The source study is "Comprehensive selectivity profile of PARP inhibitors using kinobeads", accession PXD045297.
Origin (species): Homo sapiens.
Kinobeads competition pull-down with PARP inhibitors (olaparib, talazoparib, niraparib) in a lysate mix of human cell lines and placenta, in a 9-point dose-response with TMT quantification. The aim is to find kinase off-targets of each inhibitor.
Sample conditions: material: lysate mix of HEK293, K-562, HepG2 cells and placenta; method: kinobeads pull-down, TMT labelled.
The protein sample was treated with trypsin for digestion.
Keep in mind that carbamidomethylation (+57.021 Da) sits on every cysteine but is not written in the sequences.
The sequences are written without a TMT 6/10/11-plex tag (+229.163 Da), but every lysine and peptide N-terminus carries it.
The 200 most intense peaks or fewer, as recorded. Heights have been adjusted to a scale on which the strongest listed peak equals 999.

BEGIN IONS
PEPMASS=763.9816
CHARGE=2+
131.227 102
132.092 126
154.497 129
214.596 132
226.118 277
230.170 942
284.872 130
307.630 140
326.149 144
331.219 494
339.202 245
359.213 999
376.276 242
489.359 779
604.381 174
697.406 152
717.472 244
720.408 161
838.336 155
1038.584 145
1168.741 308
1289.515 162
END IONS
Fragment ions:
mz,ion
359.213,b1
230.170,intact tag
489.359,y2
331.219,a1
1168.741,y8
226.118,int PQ
339.202,int PQL
717.472,y4
376.276,y1
604.381,y3
697.406,b4
1038.584,b7
Best match: EPQLLLDIK
Confidence in the match: 0.99
Modified residues: only the fixed ones
Chemical formula: C65[13C]8H125N13[15N]2O19
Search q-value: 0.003
From protein: Interleukin-1 receptor-associated kinase 4 (IRAK4, Q9NWZ3)
Order not fixed by the main ion series: P2-L4